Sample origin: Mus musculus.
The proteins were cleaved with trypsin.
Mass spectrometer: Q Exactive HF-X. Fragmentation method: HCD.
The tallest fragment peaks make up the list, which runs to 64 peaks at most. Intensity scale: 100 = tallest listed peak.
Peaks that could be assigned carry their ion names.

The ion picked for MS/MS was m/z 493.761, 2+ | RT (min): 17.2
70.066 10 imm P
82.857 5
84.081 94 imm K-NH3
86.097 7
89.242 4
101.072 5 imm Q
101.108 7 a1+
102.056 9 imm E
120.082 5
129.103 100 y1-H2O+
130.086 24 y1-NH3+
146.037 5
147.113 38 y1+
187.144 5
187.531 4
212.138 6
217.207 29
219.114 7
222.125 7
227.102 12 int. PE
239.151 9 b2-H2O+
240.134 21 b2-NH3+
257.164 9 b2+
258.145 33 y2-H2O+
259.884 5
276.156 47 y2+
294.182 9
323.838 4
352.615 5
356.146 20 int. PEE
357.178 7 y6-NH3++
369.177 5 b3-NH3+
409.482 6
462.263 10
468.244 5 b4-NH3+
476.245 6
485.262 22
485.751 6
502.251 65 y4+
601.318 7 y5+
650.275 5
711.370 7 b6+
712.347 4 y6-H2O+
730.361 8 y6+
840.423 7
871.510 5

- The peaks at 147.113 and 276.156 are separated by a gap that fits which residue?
  The gap is 129.043, which matches glutamate (E), residue mass 129.043.

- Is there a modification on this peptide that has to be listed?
  No reportable modification.

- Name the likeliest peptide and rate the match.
  KQEVPEEK, very strong, 99%

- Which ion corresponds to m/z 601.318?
  It is y5+ at m/z 601.318: the last 5 residues (VPEEK), charge 1+.